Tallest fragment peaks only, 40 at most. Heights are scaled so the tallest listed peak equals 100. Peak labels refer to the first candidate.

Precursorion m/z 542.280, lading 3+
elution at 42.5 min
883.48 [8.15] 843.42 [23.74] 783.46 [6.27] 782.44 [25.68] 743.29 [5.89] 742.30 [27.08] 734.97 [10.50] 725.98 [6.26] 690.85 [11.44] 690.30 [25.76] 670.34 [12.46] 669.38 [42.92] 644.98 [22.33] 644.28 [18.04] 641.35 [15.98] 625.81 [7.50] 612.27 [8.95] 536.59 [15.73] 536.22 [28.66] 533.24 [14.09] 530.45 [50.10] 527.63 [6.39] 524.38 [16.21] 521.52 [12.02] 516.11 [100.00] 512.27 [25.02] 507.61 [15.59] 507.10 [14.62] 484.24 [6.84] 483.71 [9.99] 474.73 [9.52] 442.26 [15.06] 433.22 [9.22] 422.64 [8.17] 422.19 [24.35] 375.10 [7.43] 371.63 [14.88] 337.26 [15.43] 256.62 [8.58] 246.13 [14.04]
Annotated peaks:
246.13,y2+
256.62,y4++
371.63,y6++
375.10,y3+
422.19,y7++
433.22,b6-H2O++
442.26,b6++
507.61,y9++
512.27,y4+
536.59,prec-H2O+++
612.27,b3+
625.81,b9++
641.35,y5+
669.38,b4+
670.34,b4+ isotope
690.30,b10++
725.98,b11++
742.30,y6+
743.29,y6+ isotope
782.44,b5+
783.46,b5+ isotope
843.42,y7+
883.48,b6+
Possible identities: {"[TMTpro]-SGYGLTTEHEAR": 0.99}
Modified residues: a TMTpro tag on the N-terminus
Molecular formula: C63[13C]7H110N18[15N]2O24
Monoisotopic mass: 1623.8177 Da
Share of listed intensity explained: 51%
Backbone bonds with an ion: 9 of 11
Species: Streptomyces formicae
Residues the ladder does not order: S1-Y3

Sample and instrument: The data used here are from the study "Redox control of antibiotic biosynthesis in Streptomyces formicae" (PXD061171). Organism: Streptomyces formicae. enzyme=trypsin. For these measurements the instrument was Orbitrap Eclipse and fragmentation was done by CID. The fragment scans are low resolution (about ±0.5 m/z).